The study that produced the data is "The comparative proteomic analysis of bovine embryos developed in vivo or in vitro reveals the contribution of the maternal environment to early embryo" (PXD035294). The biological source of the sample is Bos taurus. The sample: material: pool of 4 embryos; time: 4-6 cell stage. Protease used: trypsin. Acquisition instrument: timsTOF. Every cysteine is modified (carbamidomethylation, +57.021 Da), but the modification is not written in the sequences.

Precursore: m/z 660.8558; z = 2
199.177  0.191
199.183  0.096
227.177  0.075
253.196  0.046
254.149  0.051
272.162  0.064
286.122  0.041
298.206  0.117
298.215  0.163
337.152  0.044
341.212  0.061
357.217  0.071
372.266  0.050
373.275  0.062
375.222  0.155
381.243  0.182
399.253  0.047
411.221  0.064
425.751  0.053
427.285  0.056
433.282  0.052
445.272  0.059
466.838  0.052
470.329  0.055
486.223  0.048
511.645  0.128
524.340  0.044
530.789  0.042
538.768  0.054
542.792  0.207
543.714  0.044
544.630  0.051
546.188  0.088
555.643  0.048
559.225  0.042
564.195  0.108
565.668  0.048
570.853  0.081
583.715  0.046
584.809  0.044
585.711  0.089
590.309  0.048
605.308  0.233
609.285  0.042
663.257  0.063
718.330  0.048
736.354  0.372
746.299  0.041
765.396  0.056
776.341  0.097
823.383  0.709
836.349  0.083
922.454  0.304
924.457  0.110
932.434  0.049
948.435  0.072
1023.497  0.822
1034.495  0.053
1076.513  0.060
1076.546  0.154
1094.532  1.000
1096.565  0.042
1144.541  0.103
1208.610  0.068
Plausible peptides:
* IIATVSMTEDIK (confidence 99%)
Mods: none
Molecular formula: C57H101N13O20S
Monoisotopic mass: 1319.7007 Da
Intensity explained: 57%
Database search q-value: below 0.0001
Observed mass: 1319.697 Da
Assigned peaks:
199.177  0.191 ?
199.183  0.096 a2
227.177  0.075 b2
253.196  0.046 ?
254.149  0.051 ?
272.162  0.064 ?
286.122  0.041 ?
298.206  0.117 ?
298.215  0.163 b3
337.152  0.044 ?
341.212  0.061 ?
357.217  0.071 y3-H2O
372.266  0.050 ?
373.275  0.062 ?
375.222  0.155 y3
381.243  0.182 b4-H2O
399.253  0.047 b4
411.221  0.064 ?
425.751  0.053 ?
427.285  0.056 ?
433.282  0.052 ?
445.272  0.059 ?
466.838  0.052 ?
470.329  0.055 ?
486.223  0.048 ?
511.645  0.128 ?
524.340  0.044 ?
530.789  0.042 ?
538.768  0.054 y10-H2O++
542.792  0.207 ?
543.714  0.044 ?
544.630  0.051 ?
546.188  0.088 ?
555.643  0.048 ?
559.225  0.042 ?
564.195  0.108 ?
565.668  0.048 ?
570.853  0.081 ?
583.715  0.046 ?
584.809  0.044 ?
585.711  0.089 ?
590.309  0.048 ?
605.308  0.233 y5
609.285  0.042 ?
663.257  0.063 ?
718.330  0.048 y6-H2O
736.354  0.372 y6
746.299  0.041 ?
765.396  0.056 ?
776.341  0.097 ?
823.383  0.709 y7
836.349  0.083 ?
922.454  0.304 y8
924.457  0.110 ?
932.434  0.049 ?
948.435  0.072 ?
1023.497  0.822 y9
1034.495  0.053 ?
1076.513  0.060 y10-H2O
1076.546  0.154 ?
1094.532  1.000 y10
1096.565  0.042 ?
1144.541  0.103 ?
1208.610  0.068 ?